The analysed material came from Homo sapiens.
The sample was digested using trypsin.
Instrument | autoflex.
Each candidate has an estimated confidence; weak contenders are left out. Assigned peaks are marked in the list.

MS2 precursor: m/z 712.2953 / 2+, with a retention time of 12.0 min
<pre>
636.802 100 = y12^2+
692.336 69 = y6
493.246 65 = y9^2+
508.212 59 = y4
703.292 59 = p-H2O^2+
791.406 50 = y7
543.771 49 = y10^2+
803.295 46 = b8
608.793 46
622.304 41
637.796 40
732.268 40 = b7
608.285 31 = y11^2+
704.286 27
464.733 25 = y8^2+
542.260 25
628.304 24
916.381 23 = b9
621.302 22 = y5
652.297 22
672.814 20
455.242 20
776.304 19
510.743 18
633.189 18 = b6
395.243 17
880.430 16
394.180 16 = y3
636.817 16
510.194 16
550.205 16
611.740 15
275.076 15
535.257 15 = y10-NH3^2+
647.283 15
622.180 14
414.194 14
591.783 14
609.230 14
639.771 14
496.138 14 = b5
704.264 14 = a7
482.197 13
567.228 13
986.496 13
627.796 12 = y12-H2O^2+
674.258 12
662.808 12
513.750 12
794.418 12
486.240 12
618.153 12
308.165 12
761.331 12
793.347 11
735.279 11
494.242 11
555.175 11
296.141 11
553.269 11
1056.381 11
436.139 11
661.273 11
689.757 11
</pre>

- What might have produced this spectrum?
  #1 C[Trioxidation]GETGHVAINC[Carbamidomethyl]SK 0.90

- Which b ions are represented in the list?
  b5, b6, b7, b8 and b9.

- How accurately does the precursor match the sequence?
  theoretical_mz=712.3007; error=-7.5 ppm.

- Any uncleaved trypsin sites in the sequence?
  There are none.

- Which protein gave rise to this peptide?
  CCHC-type zinc finger nucleic acid binding protein (CNBP, P62633), residues 140 to 152.